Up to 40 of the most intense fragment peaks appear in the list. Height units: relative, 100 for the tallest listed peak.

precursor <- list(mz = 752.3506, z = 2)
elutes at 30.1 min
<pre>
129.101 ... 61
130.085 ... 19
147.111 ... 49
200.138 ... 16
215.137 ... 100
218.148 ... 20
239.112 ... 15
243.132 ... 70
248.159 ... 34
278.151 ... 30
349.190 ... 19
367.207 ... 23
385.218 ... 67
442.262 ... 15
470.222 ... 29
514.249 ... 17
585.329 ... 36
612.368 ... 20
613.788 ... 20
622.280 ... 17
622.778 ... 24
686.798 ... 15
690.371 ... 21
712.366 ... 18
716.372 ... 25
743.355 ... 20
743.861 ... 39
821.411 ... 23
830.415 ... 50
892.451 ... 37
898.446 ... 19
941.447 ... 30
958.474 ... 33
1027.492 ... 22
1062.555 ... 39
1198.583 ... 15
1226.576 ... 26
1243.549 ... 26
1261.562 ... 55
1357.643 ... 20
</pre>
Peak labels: 147.111 y1+, 248.159 y2+, 385.218 y3+, 585.329 y5+, 716.372 y6+, 830.415 y7+, 958.474 y8+, 1261.562 y11+, 243.132 b2+, 129.101 y1-H2O+, 130.085 y1-NH3+, 367.207 y3-H2O+, 941.447 y8-NH3+, 1243.549 y11-H2O+, 622.280 y11-H2O++, 622.778 y11-NH3++, 686.798 y12-H2O++, 215.137 a2+, 239.112 int HT
Likeliest peptide: LES[+27.9949]GMQNMSIHTK (prob. 85%); something unlisted (prob. 15%)
Formula: C61H102N18O22S2 | Theoretical neutral mass: 1502.6857 Da | Precursor mass error: +0.6 ppm | Cleavages seen: 8 of 12 | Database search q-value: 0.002 | Source protein: Keratin, type II cytoskeletal 8 (KRT8, P05787) | Neutral mass: 1502.687 Da | Residues the ladder does not order: L1-E2, S3-M5, S9-I10

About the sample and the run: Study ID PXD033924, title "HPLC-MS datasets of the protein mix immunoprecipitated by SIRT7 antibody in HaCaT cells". The sample was taken from Homo sapiens. Experimental condition: strain: HaCaT; material: keratinocyte cell lysate; medium: DMEM with 10% fetal bovine serum. enzyme=trypsin. Instrument: Orbitrap Fusion; fragmentation: HCD.